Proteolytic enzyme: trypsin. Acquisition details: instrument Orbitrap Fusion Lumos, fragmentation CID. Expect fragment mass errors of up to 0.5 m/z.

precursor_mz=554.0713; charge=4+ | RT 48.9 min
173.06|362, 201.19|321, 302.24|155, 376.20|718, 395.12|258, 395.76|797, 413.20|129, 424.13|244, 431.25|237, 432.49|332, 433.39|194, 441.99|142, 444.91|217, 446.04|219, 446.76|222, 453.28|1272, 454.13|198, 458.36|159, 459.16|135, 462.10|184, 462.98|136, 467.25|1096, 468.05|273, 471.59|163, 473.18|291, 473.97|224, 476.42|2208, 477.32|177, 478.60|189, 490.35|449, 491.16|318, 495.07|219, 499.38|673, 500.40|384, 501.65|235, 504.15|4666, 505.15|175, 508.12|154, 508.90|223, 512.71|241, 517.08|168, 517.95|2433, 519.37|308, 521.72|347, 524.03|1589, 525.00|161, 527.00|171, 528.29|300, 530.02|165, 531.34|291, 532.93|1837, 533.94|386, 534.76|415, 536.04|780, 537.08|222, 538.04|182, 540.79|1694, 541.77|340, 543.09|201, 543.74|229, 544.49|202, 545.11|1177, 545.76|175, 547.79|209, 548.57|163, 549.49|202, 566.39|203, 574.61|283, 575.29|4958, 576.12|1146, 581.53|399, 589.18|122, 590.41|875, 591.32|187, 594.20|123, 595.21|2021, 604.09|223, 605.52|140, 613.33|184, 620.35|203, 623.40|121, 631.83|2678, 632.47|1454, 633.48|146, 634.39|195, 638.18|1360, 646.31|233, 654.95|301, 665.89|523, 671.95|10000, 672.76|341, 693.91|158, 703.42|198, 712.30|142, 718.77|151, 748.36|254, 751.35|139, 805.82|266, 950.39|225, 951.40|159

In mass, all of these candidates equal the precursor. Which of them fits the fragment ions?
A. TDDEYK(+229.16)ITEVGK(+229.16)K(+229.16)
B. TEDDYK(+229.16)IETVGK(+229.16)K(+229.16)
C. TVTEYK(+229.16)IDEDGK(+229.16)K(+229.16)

Selected: C, TVTEYK(+229.16)IDEDGK(+229.16)K(+229.16). Matches (b and y ions) = 7 for A, 8 for B and 21 for C.

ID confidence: 99%
Marked peaks:
  201.19 b2
  376.20 y1
  431.25 b4
  453.28 y4^2
  467.25 b6-18^2
  476.42 b6^2
  517.95 y5^2
  524.03 b7-18^2
  532.93 b7^2
  540.79 y8^3
  575.29 y6^2
  590.41 b8^2
  595.21 y9^3
  631.83 y7^2
  638.18 y10^3
  654.95 b9^2
  671.95 y11^3